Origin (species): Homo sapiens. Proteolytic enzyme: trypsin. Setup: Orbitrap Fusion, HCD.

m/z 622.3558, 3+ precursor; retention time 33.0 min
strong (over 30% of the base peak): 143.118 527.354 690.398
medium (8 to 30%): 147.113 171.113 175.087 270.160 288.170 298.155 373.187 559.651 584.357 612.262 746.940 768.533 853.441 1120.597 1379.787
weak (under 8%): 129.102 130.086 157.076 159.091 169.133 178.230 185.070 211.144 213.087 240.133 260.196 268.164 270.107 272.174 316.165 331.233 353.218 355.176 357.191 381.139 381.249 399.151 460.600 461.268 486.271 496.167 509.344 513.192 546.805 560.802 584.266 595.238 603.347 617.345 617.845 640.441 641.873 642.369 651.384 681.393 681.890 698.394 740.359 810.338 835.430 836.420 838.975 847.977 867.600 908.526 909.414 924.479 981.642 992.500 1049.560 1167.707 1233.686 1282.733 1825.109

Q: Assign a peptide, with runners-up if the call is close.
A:
  GIW[Oxidation]IPDGENVKIPVAIK [0.90]

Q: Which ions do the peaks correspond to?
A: 690.40 -> y13²⁺, 143.12 -> a2, 527.35 -> y5, 288.17 -> int(IW[Oxidation]-CO), 373.19 -> b3, 584.36 -> y11²⁺, 768.53 -> y7, 1379.79 -> y13, 147.11 -> y1, 746.94 -> y14²⁺, 171.11 -> b2, 612.26 -> int(PDGENV), 640.44 -> y6, 260.20 -> y2, 331.23 -> y3, 681.89 -> y13-NH3²⁺, 399.15 -> int(PDGE), 129.10 -> y1-H2O, 981.64 -> y9, 1282.73 -> y12, 130.09 -> y1-NH3, 381.25 -> int(IPVA), 159.09 -> imm. W, 355.18 -> b3-H2O, 268.16 -> int(PVA), 513.19 -> int(PDGEN), 1167.71 -> y11, 681.39 -> y13-H2O²⁺, 867.60 -> y8, 641.87 -> y12²⁺, 603.35 -> y16³⁺, 838.98 -> y15-H2O²⁺, 316.17 -> int(IW[Oxidation]), 213.09 -> int(PD), 270.11 -> int(PDG), 486.27 -> b4, 847.98 -> y15²⁺, 211.14 -> int(IP)